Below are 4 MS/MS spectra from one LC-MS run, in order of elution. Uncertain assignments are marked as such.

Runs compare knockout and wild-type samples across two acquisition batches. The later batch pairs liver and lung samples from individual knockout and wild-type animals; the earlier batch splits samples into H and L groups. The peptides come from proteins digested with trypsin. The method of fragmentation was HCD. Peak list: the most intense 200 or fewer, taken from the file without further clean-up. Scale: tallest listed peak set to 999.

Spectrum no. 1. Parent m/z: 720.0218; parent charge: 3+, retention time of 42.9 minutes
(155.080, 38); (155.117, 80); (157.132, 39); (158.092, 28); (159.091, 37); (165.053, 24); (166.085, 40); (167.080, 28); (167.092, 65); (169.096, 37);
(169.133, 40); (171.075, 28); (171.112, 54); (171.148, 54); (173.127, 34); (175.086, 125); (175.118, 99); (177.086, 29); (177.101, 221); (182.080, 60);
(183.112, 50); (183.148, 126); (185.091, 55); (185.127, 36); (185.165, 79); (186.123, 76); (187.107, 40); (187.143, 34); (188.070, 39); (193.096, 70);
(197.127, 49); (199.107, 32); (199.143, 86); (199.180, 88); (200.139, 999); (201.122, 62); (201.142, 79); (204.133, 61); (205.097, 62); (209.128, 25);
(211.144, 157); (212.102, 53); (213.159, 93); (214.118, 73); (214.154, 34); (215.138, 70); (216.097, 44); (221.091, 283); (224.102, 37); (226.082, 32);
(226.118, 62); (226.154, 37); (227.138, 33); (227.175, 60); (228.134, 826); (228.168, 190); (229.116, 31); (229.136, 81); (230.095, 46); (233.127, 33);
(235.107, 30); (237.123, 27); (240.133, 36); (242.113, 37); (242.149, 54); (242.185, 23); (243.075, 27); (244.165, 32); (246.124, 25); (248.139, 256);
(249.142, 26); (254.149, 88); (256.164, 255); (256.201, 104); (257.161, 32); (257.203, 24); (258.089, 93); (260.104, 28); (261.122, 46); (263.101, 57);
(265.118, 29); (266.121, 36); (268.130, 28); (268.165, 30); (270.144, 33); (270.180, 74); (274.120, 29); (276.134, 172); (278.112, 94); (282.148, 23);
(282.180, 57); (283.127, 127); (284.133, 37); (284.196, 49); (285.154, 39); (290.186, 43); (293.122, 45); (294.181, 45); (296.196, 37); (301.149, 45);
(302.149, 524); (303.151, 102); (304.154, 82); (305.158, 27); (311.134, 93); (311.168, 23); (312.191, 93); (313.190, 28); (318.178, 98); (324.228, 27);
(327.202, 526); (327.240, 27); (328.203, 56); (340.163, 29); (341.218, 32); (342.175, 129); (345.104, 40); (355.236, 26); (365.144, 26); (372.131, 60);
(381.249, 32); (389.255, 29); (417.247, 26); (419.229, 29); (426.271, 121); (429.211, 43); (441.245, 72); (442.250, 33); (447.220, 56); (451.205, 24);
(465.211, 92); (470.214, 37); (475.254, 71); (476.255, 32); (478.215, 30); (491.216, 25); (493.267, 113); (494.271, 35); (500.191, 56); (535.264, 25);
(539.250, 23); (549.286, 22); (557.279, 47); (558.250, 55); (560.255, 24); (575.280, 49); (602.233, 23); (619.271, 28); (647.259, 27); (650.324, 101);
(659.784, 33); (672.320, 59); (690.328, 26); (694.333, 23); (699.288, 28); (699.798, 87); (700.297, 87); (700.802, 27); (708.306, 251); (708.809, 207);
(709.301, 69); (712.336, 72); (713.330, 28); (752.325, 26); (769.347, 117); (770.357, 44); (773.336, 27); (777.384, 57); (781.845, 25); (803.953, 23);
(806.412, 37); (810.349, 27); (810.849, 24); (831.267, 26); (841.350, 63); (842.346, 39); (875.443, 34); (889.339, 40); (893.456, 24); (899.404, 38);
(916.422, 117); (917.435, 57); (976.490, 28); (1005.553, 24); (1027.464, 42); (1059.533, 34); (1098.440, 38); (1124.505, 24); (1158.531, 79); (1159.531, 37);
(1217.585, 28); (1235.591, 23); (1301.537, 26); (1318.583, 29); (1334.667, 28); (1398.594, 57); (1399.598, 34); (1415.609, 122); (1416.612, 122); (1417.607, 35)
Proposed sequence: (cam)-GLVVLGFPC(cam)NQFGHQENGK (0.75)
Matched peaks: 200.139 [a2], 228.134 [b2], 327.202 [b3], 302.149 [int GFP], 708.306 [y12++], 708.809 [y12++ iso1], 1415.609 [y12], 1416.612 [y12 iso1], 426.271 [b4], 769.347 [y7], 916.422 [y8], 303.151 [int GFP iso1], 318.178 [y3], 700.297 [y12-NH3++ iso1], 699.798 [y12-NH3++], 229.136 [b2 iso1], 1158.531 [y10], 201.142 [a2 iso1], 186.123 [y2-H2O], 270.180 [int VLG], 712.336 [y6], 204.133 [y2], 372.131 [int PC(cam)N], 1398.594 [y12-NH3], 447.220 [y4], 328.203 [b3 iso1], 500.191 [int PC(cam)NQ], 558.250 [y5-NH3], 575.280 [y5], 301.149 [y3-NH3], 770.357 [y7 iso1], 429.211 [y4-H2O], 1027.464 [y9-NH3], 187.107 [y2-NH3], 899.404 [y8-NH3], 1159.531 [y10 iso1], 470.214 [int QFGH], 1417.607 [y12 iso2], 1399.598 [y12-NH3 iso1], 659.784 [y11++], 810.349 [y14++], 773.336 [y13-NH3++], 647.259 [int PC(cam)NQF], 700.802 [y12-NH3++ iso2], 752.325 [y7-NH3], 417.247 [int VLGF], 1301.537 [y11-NH3], 781.845 [y13++], 810.849 [y14++ iso1], 694.333 [y6-H2O]

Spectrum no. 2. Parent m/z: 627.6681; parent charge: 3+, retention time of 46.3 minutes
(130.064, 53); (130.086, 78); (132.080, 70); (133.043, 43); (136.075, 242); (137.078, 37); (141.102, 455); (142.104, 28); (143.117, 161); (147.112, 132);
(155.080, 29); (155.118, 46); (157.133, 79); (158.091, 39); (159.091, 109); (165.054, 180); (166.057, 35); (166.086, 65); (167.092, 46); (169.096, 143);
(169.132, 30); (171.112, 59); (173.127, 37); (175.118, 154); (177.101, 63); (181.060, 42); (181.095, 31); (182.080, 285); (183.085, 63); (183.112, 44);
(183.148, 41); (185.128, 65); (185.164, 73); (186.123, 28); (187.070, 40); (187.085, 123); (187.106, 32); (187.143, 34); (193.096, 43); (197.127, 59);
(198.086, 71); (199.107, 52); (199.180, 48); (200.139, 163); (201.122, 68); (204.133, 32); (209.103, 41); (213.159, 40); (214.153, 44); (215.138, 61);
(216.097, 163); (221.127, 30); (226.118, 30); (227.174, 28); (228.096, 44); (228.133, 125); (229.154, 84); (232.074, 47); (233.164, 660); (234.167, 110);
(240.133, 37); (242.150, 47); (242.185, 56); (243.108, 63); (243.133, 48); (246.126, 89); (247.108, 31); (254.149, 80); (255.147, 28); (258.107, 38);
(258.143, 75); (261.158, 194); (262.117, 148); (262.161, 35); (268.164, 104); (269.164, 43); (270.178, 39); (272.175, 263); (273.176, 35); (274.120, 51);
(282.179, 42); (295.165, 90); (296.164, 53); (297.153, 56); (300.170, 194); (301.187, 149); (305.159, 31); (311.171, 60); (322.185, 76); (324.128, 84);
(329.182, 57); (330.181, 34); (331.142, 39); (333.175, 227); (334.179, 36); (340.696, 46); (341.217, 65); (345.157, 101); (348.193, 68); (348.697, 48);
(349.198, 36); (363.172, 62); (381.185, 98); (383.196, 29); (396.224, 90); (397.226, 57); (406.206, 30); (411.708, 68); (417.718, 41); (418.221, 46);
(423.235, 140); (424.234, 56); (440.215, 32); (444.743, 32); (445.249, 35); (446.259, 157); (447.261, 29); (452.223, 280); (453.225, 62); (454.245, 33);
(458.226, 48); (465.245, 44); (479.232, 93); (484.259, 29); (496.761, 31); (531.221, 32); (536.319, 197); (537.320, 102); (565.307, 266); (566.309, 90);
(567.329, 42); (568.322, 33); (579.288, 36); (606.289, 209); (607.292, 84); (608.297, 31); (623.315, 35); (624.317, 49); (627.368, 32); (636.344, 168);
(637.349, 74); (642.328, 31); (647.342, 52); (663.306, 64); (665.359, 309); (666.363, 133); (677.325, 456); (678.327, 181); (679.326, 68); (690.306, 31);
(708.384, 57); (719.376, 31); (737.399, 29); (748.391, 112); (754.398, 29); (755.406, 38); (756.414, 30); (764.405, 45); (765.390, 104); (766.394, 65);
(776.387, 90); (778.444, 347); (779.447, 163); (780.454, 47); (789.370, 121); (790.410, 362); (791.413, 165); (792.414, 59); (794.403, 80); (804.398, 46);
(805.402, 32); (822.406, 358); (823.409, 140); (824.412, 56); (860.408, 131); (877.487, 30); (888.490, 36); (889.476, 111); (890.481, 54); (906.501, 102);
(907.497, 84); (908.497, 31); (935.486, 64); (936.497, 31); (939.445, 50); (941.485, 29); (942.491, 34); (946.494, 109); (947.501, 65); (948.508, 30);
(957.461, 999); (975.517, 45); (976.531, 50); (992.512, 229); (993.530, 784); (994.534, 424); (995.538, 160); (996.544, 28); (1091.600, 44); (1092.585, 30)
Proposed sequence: VSH(cam)ALAEGLGVIAC(cam)IGEK (0.45) / (cam)-VSHALAEGLGVIAC(cam)IGEK (0.25)
These differ only in where the modification sits.
Matched peaks for the first candidate: 677.325 [y6], 790.410 [y7], 822.406 [b8], 452.223 [b4], 565.307 [b5], 992.512 [b10], 333.175 [y3], 606.289 [y5], 678.327 [y6 iso1], 636.344 [b6], 791.413 [y7 iso1], 446.259 [y4], 169.096 [b2-H2O], 823.409 [b8 iso1], 147.112 [y1], 228.133 [int GLG], 889.476 [y8], 946.494 [y9], 765.390 [b7], 345.157 [int IAC(cam)], 381.185 [b3], 566.309 [b5 iso1], 907.497 [a9], 607.292 [y5 iso1], 130.086 [y1-NH3], 258.143 [y2-H2O], 637.349 [b6 iso1], 411.708 [b8++], 679.326 [y6 iso2], 341.217 [int GVIA], 947.501 [y9 iso1], 766.394 [b7 iso1], 935.486 [b9], 453.225 [b4 iso1], 363.172 [b3-H2O], 792.414 [y7 iso2], 824.412 [b8 iso2], 890.481 [y8 iso1], 804.398 [b8-H2O], 167.092 [y3++], 133.043 [imm. C(cam)], 270.178 [int LGV], 331.142 [int C(cam)IG], 258.107 [int AEG], 334.179 [y3 iso1], 805.402 [b8-H2O iso1], 187.106 [b2], 608.297 [y5 iso2], 936.497 [b9 iso1], 496.761 [b10++], 908.497 [a9 iso1], 948.508 [y9 iso2], 447.261 [y4 iso1], 383.196 [b7++]

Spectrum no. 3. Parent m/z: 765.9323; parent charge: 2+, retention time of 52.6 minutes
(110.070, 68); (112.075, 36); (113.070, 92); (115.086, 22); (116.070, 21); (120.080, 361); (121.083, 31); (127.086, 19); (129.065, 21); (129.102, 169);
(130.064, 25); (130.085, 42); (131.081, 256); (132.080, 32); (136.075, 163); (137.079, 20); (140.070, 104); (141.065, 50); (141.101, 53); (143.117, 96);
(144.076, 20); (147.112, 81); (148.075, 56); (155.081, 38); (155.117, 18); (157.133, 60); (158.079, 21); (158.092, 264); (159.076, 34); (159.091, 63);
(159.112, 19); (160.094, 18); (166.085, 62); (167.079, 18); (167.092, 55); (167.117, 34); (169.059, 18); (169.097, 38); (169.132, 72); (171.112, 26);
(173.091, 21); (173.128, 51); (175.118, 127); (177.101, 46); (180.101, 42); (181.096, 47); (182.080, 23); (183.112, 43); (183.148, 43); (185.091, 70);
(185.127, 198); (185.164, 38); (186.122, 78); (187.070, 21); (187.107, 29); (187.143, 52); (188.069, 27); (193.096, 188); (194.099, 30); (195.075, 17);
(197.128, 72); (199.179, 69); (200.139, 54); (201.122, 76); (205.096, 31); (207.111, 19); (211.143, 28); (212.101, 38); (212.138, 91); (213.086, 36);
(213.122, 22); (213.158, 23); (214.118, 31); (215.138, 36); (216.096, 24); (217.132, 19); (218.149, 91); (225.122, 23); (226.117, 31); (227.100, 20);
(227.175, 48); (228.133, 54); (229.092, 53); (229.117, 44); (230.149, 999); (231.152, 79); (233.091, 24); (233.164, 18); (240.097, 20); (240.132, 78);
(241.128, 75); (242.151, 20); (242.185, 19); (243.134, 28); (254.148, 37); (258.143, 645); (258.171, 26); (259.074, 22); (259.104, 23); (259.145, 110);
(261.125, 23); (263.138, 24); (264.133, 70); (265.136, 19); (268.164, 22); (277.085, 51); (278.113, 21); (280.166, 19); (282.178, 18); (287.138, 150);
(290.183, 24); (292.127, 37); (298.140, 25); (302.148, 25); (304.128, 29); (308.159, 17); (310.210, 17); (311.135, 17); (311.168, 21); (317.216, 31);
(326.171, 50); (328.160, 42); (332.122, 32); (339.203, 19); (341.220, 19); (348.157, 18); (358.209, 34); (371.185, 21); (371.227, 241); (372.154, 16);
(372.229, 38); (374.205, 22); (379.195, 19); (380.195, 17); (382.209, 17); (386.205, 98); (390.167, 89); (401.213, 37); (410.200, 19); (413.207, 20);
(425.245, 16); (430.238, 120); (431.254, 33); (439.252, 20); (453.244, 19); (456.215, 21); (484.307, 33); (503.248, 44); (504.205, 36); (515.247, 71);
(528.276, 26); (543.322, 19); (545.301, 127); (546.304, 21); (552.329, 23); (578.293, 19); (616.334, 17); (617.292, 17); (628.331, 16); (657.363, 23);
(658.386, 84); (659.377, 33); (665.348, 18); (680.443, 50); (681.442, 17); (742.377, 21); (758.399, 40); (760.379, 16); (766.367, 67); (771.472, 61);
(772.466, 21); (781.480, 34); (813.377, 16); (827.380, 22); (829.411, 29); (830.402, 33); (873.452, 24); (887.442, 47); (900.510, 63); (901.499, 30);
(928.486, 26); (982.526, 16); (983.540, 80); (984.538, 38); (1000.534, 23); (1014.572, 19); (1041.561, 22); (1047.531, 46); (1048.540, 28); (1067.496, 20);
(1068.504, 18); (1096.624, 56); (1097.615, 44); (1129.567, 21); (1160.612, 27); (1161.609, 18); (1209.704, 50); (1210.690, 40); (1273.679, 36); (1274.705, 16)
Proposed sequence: (cam)-TVLIM(ox)ELINNVAK (0.90)
Molecular formula: C67H119N17O21S | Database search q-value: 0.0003
Matched peaks: 230.149 [a2], 258.143 [b2], 131.081 [a1], 371.227 [b3], 129.102 [y1-H2O], 545.301 [y5], 218.149 [y2], 390.167 [int IM(ox)E], 658.386 [y6], 147.112 [y1], 983.540 [y9-CH4SO], 231.152 [a2 iso1], 240.132 [b2-H2O], 201.122 [y2-NH3], 900.510 [y8], 771.472 [y7], 1096.624 [y10-CH4SO], 200.139 [y2-H2O], 1047.531 [y9], 503.248 [int LIM(ox)E], 130.085 [y1-NH3], 328.160 [int NNV], 372.229 [b3 iso1], 984.538 [y9-CH4SO iso1], 159.076 [b1], 484.307 [b4], 431.254 [y4], 317.216 [y3], 1048.540 [y9 iso1], 1160.612 [y10], 528.276 [y5-NH3], 374.205 [int LIM(ox)], 742.377 [b6-H2O], 546.304 [y5 iso1], 1161.609 [y10 iso1], 760.379 [b6], 372.154 [int IM(ox)E-H2O]

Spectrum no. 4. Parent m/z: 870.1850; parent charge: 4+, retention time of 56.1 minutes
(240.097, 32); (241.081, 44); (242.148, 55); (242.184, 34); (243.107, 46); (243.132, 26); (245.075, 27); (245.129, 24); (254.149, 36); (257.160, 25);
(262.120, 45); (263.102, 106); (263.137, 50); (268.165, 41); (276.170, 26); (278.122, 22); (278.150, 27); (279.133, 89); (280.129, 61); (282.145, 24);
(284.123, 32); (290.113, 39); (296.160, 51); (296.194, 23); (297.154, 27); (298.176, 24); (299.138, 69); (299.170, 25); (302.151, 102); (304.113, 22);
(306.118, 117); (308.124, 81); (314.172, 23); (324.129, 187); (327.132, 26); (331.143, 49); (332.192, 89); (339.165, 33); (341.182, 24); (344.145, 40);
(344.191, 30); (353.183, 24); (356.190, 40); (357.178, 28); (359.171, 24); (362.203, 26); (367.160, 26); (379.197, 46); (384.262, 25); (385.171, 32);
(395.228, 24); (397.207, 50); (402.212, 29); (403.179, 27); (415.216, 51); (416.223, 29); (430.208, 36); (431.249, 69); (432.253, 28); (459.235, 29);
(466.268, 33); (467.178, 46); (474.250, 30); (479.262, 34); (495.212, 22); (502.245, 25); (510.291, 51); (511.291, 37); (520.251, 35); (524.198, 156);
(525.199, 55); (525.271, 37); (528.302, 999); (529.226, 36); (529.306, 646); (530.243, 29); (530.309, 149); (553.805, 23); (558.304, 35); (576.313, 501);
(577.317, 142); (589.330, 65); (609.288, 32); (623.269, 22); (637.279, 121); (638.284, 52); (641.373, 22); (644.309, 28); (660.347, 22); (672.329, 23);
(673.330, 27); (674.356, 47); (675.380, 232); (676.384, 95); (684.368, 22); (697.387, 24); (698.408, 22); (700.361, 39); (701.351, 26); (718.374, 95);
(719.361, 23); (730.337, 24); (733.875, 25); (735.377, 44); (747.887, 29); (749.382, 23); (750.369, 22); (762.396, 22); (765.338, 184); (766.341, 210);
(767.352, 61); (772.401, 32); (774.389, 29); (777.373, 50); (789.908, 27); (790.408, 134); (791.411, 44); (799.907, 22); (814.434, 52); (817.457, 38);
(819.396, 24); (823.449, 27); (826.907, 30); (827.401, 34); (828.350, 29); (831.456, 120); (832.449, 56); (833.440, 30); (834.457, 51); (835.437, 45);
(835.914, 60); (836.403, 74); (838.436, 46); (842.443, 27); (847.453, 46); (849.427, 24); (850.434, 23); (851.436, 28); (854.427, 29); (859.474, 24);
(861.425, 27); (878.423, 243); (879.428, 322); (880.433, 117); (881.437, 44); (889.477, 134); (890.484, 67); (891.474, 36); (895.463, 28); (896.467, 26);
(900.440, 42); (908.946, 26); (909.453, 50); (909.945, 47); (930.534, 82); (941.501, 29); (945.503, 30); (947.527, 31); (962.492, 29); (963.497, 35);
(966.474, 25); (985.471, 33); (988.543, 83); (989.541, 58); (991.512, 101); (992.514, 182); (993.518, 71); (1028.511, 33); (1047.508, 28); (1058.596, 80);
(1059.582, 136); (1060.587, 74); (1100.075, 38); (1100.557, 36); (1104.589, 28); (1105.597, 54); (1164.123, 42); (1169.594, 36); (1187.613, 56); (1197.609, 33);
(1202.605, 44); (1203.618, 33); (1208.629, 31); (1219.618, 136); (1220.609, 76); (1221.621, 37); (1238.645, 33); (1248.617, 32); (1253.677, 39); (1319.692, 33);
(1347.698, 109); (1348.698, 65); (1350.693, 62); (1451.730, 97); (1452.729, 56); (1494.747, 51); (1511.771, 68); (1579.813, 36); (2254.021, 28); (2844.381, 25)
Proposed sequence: (cam)-YSTDVSVDEVKALASLMTYKC(cam)AVVDVPFGGAK (0.40)
Matched peaks: 576.313 [y6], 675.380 [y7], 524.198 [b4], 577.317 [y6 iso1], 1219.618 [y12], 1059.582 [y11], 889.477 [y9], 790.408 [y8], 1347.698 [y13], 302.151 [int PFG], 676.384 [y7 iso1], 332.192 [y4], 988.543 [y10], 308.124 [b2], 1060.587 [y11 iso1], 890.484 [y9 iso1], 1348.698 [y13 iso1], 280.129 [a2], 989.541 [y10 iso1], 525.199 [b4 iso1], 331.143 [int C(cam)AV], 674.356 [y13++], 262.120 [int FGG], 791.411 [y8 iso1], 344.145 [int VDE], 290.113 [b2-H2O], 430.208 [int C(cam)AVV], 479.262 [y5], 772.401 [y8-H2O], 459.235 [int KC(cam)AV], 403.179 [int STDV], 384.262 [int KALA], 257.160 [y3-H2O], 359.171 [int PFGG], 314.172 [int VVD], 304.113 [int STD], 623.269 [b5]